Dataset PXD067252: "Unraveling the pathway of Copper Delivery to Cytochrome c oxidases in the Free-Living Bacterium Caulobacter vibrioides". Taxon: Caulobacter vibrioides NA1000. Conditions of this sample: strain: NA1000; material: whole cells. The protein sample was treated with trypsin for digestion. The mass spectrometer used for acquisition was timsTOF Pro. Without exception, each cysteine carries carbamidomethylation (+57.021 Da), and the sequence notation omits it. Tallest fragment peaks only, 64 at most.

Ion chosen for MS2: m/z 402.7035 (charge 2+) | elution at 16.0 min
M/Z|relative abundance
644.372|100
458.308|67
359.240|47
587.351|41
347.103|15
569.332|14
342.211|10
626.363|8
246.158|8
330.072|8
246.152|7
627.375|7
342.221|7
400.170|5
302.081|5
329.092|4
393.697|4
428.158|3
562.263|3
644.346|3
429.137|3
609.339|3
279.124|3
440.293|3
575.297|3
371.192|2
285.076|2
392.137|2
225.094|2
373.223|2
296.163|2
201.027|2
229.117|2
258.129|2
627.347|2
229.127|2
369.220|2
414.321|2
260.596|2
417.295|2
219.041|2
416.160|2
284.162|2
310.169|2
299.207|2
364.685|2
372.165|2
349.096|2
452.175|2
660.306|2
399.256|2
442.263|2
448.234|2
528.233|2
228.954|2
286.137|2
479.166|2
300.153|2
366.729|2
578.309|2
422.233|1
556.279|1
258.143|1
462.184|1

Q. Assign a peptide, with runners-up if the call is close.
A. CGEVIAR
Match probability: 0.99
Runners-up: none in contention

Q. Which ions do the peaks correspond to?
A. 229.117 is int(EV), 229.127 is y2-17, 246.158 is y2, 329.092 is b3-18, 342.211 is y3-17, 347.103 is b3, 359.240 is y3, 393.697 is p-18^2, 428.158 is b4-18, 458.308 is y4, 587.351 is y5, 626.363 is y6-18, 627.347 is y6-17, 644.372 is y6

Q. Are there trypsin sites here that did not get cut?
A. None.

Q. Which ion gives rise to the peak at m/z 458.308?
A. You are looking at y4 at m/z 458.308, which corresponds to the last 4 residues (VIAR), charge 1+.

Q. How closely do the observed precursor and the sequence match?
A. The m/z calculates to 402.7053, so the error is -4.4 ppm.

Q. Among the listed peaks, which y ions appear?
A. y2, y3, y4, y5 and y6.